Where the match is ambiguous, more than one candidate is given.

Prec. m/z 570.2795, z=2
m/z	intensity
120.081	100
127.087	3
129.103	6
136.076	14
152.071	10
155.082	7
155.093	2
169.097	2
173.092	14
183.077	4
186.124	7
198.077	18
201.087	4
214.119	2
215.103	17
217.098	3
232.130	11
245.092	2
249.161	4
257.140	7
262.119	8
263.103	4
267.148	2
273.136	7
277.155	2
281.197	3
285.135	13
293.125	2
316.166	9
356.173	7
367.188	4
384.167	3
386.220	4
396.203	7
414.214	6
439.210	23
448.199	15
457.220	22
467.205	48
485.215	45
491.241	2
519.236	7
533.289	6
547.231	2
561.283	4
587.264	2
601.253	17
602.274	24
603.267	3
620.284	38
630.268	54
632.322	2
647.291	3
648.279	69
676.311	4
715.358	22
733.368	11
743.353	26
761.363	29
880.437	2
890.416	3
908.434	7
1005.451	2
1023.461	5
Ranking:
  EAFHYIFNV (very strong)
Elemental formula: C56H74N12O14
Calculated mass: 1138.5447 Da
Share of listed intensity explained: 73%
Bond coverage: 5 of 8
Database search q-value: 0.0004
From protein: Gamma-adducin (ADD3, Q9UEY8)
Observed mass: 1138.544 Da
Order not shown by the fragments: E1-A2, F3-H4, N8-V9
Fragment ions: 120.08: F immonium; 136.08: Y immonium; 173.09: a(2)+; 183.08: b(2)-H2O+; 201.09: b(2)+; 214.12: y(2)-H2O+; 215.10: y(2)-NH3+; 232.13: y(2)+; 249.16: int(YI-CO); 257.14: int(FH-CO); 262.12: int(FN); 277.16: int(YI); 285.14: int(FH); 356.17: int(AFH); 414.21: int(HYI); 448.20: int(FHY); 457.22: a(4)+; 467.21: b(4)-H2O+; 485.22: b(4)+; 519.24: int(AFHY); 561.28: int(FHYI); 620.28: a(5)+; 630.27: b(5)-H2O+; 648.28: b(5)+; 733.37: a(6)+; 743.35: b(6)-H2O+; 761.36: b(6)+; 880.44: a(7)+; 890.42: b(7)-H2O+; 908.43: b(7)+; 1005.45: b(8)-NH3+

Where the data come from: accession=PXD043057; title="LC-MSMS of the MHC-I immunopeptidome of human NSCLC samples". The specimen is from Homo sapiens. Experimental condition: material: lung tumor tissue; clinical group: non-small cell lung carcinoma; extract: MHC class I immunoprecipitation (W6/32), eluted peptides. Data were acquired on peptides that had not been treated with a protease. Measurements were performed with orbitrap as the instrument.